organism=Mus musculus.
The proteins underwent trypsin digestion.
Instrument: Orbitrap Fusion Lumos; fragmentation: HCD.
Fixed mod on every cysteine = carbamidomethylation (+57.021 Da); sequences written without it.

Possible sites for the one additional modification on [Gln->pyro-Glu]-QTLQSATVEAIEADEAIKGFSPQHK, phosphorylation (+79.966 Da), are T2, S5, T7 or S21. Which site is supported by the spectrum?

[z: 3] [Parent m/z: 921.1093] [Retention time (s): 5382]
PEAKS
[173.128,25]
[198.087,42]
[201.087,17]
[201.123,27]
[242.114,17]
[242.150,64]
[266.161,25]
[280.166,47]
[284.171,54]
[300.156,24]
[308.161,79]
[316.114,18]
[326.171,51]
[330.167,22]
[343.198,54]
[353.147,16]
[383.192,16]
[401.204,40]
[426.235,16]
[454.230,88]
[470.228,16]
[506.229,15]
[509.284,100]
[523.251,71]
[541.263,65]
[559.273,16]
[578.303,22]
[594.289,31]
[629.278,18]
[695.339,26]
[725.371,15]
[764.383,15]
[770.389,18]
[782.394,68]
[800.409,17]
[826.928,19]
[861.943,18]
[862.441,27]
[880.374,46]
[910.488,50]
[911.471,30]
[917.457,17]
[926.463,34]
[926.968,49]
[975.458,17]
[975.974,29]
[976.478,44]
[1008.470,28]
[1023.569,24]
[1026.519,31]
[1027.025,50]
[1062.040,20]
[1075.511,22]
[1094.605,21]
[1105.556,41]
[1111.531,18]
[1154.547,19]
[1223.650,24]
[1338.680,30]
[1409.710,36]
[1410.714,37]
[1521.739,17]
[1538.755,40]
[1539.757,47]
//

The evidence from y7 at 880.374, y17^2 at 975.458 and y8 at 1008.470 fits S21 and not T7. The signal assigned to b5 at 541.263, y7 at 880.374 and y8 at 1008.470 is compatible with S21 and not with S5. The assignment to S21 agrees with b3 at 326.171, b4 at 454.230 and b5 at 541.263, while the assignment to T2 does not. The site of modification is S21; the peptide is [Gln->pyro-Glu]-QTLQSATVEAIEADEAIKGFS[Phospho]PQHK.

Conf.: confident, 99%
Peak assignments: 173.128 int. TV-CO, 201.087 int. EA, 201.123 int. TV, 242.150 int. LQ, 266.161 y2-H2O, 284.171 y2, 300.156 int. VEA, 308.161 b3-H2O, 316.114 int. EAD, 326.171 b3, 330.167 int. TVE, 343.198 int. TLQ, 401.204 int. ATVE, 426.235 a4, 454.230 b4, 509.284 y4, 523.251 b5-H2O, 541.263 b5, 578.303 y5-H3PO4, 594.289 b6-H2O, 695.339 b7-H2O, 725.371 y6-H3PO4, 782.394 y7-H3PO4, 861.943 y16-H3PO4^2, 862.441 y16-H3PO4^2 iso1, 880.374 y7, 910.488 y8-H3PO4, 926.463 y17-H3PO4^2, 926.968 y17-H3PO4^2 iso1, 975.458 y17^2, 1008.470 y8, 1023.569 y9-H3PO4, 1026.519 y19-H3PO4^2, 1027.025 y19-H3PO4^2 iso1, 1062.040 y20-H3PO4^2, 1075.511 y19^2, 1094.605 y10-H3PO4, 1105.556 y21-H3PO4^2, 1154.547 y21^2, 1223.650 y11-H3PO4, 1338.680 y12-H3PO4, 1409.710 y13-H3PO4, 1410.714 y13-H3PO4 iso1, 1538.755 y14-H3PO4, 1539.757 y14-H3PO4 iso1